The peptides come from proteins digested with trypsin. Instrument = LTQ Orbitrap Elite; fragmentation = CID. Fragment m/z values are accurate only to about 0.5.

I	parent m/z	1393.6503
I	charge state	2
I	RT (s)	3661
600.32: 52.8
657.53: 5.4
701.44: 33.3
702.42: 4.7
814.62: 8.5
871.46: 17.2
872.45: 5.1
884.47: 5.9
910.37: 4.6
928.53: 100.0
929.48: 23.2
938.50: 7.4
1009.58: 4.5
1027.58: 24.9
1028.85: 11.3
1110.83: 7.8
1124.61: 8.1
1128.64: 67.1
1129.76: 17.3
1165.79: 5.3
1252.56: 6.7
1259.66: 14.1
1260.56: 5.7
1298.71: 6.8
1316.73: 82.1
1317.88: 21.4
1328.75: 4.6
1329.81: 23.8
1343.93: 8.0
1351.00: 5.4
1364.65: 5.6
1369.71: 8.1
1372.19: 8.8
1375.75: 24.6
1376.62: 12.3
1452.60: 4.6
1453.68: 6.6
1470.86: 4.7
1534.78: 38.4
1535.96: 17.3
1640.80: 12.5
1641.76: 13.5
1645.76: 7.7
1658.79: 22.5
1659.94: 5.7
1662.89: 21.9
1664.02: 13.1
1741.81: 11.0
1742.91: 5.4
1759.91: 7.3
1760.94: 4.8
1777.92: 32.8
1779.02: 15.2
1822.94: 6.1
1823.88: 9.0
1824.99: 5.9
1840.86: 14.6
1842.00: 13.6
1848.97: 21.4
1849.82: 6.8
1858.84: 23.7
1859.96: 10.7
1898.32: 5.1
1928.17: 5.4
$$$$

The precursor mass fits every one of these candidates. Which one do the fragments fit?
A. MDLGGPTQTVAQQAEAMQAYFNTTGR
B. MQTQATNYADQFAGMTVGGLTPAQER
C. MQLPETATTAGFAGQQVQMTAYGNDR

Best fit: B

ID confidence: very strong
Annotated peaks: 600.32 -> y5, 701.44 -> y6 +T, 814.62 -> y7 +L, 871.46 -> y8 +G, 928.53 -> y9 +G, 1027.58 -> y10 +V, 1128.64 -> y11 +T, 1259.66 -> y12 +M, 1316.73 -> y13 +G, 1534.78 -> y15 +FA, 1662.89 -> y16 +Q, 1777.92 -> y17 +D, 1848.97 -> y18 +A, 938.50 -> b8, 1124.61 -> b10 +AD, 1252.56 -> b11 +Q, 1470.86 -> b13 +FA, 1658.79 -> b15 +GM, 1858.84 -> b17 +TV, 1298.71 -> y13-H2O, 1369.71 -> y14-H2O, 1645.76 -> y16-NH3, 1452.60 -> b13-H2O, 1453.68 -> b13-NH3, 1640.80 -> b15-H2O, 1741.81 -> b16-H2O, 1840.86 -> b17-H2O, 702.42 -> y6+i, 872.45 -> y8+i, 929.48 -> y9+i, 1129.76 -> y11+i, 1260.56 -> y12+i, 1317.88 -> y13+i, 1535.96 -> y15+i, 1641.76 -> b15-H2O+i, 1659.94 -> b15+i, 1664.02 -> y16+i, 1742.91 -> b16-H2O+i, 1779.02 -> y17+i, 1842.00 -> b17-H2O+i, 1849.82 -> y18+i, 1859.96 -> b17+i